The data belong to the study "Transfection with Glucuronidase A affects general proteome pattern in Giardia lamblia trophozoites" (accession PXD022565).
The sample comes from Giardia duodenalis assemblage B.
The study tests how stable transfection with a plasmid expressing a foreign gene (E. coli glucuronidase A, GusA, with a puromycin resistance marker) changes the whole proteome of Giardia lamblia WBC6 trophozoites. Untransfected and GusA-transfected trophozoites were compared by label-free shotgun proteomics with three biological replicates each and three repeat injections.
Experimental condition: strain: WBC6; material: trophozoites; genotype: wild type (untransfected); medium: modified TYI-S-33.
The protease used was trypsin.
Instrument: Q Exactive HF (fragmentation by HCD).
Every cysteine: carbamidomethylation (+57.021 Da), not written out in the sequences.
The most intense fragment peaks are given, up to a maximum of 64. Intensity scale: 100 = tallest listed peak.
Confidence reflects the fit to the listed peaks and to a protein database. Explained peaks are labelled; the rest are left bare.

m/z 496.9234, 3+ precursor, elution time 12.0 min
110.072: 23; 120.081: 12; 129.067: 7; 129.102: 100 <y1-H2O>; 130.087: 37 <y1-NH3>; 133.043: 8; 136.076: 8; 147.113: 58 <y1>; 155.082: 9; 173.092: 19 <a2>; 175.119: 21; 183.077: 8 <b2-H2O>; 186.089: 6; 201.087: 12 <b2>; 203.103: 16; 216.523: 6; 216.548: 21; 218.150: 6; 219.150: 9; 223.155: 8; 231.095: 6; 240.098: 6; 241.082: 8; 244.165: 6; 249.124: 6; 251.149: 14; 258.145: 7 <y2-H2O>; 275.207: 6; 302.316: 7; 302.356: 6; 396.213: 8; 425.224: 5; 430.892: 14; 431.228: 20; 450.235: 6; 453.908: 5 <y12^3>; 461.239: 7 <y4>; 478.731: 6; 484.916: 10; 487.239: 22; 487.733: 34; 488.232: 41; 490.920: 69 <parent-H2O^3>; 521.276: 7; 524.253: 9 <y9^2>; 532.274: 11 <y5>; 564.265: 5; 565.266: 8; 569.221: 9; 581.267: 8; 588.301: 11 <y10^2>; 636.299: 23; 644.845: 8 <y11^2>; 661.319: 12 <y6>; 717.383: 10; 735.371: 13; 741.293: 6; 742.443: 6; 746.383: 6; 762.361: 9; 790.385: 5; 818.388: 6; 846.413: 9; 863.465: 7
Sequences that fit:
1. EALKKEEEANAEK	99%
Modified residues: none; Mass error: +1.1 ppm; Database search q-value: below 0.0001